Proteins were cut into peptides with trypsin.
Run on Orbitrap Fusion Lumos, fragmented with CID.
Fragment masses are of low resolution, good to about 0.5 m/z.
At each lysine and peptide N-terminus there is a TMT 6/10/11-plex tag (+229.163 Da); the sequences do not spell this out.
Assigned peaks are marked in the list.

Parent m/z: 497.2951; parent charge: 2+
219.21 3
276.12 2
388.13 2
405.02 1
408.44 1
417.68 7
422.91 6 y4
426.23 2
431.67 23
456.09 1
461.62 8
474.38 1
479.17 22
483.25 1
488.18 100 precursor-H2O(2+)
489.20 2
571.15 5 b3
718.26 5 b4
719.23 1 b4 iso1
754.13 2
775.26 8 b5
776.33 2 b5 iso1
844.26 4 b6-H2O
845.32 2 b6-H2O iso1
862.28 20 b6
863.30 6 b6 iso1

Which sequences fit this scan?
LLDFGSL (99%)

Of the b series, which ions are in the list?
b3, b4, b5 and b6.

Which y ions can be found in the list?
y4.

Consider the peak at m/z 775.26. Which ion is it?
The ion b5 gives the peak at m/z 775.26; it corresponds to the first 5 residues (LLDFG), charge 1+.